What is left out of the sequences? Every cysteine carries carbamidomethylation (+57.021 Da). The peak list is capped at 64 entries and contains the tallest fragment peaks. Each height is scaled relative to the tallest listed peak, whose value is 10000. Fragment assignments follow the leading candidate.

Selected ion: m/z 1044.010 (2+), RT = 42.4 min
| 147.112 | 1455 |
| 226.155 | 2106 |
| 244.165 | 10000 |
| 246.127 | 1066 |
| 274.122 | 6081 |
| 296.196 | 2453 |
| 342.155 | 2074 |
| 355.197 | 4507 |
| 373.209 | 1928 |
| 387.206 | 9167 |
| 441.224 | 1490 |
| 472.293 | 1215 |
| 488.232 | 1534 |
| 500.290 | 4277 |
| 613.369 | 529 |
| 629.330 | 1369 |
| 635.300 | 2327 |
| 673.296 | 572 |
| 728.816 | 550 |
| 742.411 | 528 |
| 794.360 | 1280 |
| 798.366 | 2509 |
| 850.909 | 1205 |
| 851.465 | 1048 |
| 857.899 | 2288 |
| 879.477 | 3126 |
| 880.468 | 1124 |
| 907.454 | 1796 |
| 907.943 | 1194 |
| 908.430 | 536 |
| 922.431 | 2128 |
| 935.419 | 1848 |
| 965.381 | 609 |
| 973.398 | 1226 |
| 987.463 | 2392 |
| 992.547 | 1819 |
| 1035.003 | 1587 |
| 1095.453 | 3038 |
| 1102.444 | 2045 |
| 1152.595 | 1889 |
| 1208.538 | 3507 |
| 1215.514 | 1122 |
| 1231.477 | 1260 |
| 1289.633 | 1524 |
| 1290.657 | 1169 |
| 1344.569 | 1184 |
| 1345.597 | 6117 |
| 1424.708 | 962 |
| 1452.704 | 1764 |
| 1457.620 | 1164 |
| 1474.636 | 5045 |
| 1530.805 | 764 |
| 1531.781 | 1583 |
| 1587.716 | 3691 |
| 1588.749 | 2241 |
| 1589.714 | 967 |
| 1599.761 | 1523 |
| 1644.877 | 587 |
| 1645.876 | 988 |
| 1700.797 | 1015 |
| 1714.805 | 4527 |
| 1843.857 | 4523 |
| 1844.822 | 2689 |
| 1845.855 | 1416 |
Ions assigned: y1 (147.11), y2 (244.17), y3 (373.21), y4 (488.23), y5 (635.30), y6 (798.37), y7 (935.42), y8 (1095.45), y9 (1208.54), y10 (1345.60), y10 2+ (673.30), y11 (1474.64), y12 (1587.72), y12 2+ (794.36), y13 (1700.80), y13 2+ (850.91), y14 2+ (907.45), y15 2+ (987.46), b2 (274.12), b3 (387.21), b4 (500.29), b5 (613.37), b6 (742.41), b7 (879.48), b8 (992.55), b9 (1152.60), b10 (1289.63), b11 (1452.70), b12 (1599.76), b13 (1714.81), b13 2+ (857.90), b14 (1843.86), b14 2+ (922.43), y2-H2O (226.16), y3-H2O (355.20), y11-NH3 (1457.62), y11-H2O 2+ (728.82), a2 (246.13), a4 (472.29), a11 (1424.71), p-H2O 2+ (1035.00)
Proposed peptide: ICLLLEHLCHYFDEPK
Conf.: 99%
Not ruled out: none
Elemental formula: C95H143N23O26S2
Share of listed intensity explained: 78%
Source protein: Ribonuclease P protein subunit p40 (RPP40, O75818)
Location: 290-305
Taxon: Homo sapiens
Measured neutral mass: 2086.005 Da
Residues whose order the peaks leave open: none

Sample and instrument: The sample was prepared from Homo sapiens. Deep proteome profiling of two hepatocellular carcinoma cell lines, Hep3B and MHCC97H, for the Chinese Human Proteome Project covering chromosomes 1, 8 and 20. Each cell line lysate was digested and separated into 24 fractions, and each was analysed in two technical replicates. Sample conditions: run type: fraction series; strain: MHCC97H; material: cells; health: hepatocellular carcinoma; method: Q Exactive, data-dependent LC-MS/MS; fraction: fraction 18. Method used for fragmentation: HCD.